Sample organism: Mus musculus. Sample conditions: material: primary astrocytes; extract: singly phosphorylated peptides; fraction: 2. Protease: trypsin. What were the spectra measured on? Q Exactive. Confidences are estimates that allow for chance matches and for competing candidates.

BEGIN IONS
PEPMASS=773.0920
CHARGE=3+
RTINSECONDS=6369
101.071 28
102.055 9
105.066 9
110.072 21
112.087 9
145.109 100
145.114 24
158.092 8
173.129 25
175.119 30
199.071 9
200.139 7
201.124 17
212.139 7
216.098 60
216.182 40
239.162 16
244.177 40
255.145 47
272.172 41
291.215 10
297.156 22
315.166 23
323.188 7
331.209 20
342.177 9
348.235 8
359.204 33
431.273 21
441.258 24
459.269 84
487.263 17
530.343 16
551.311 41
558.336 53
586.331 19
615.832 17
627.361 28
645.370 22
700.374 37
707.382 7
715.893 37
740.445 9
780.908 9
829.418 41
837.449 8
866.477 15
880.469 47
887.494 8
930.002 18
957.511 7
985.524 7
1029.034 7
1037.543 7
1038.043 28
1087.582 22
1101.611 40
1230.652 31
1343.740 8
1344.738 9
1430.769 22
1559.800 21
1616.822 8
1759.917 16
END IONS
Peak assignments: imm. Q at 101.071, imm. E at 102.055, imm. R-NH3 at 112.087, cleaved tag at 145.109, y1-NH3 at 158.092, int SL-CO at 173.129, y1 at 175.119, int SL at 201.124, int SQ at 216.098, a1 at 216.182, b1 at 244.177, y2-NH3 at 255.145, y2 at 272.172, int SQV-H2O at 297.156, int SQV at 315.166, b2 at 331.209, y3-NH3 at 342.177, y3 at 359.204, a3 at 431.273, b3-H2O at 441.258, b3 at 459.269, y4 at 487.263, a4 at 530.343, y8(2+) at 551.311, b4 at 558.336, y5 at 586.331, y9(2+) at 615.832, b5-H2O at 627.361, b5 at 645.370, y6 at 700.374, y11-NH3(2+) at 707.382, y11(2+) at 715.893, b6-H2O at 740.445, y7 at 829.418, b13(2+) at 866.477, y14(2+) at 880.469, b7 at 887.494, y15(2+) at 930.002, b8-NH3 at 957.511, y16-NH3(2+) at 985.524, y17-NH3(2+) at 1029.034, y17(2+) at 1037.543, y8 at 1101.611, y9 at 1230.652, y10 at 1343.740, y10 isotope at 1344.738, y11 at 1430.769, y12 at 1559.800, y14 at 1759.917
Likeliest peptide: (+144.10)-VSQVSLESLEK(+144.10)ENVQSPR
Match probability: 99%
Modifications: an iTRAQ 4-plex tag on the N-terminus and an iTRAQ 4-plex tag on K11 | Chemical formula: C93[13C]6H169N27[15N]2O34 | Calculated monoisotopic mass: 2316.2529 Da | Precursor error: +0.6 ppm | Matched intensity: 87% | Cleavages seen: 17 of 17 | From protein: Nestin (Nes, Q6P5H2) | Observed mass: 2316.254 Da | Order not fixed by the main ion series: none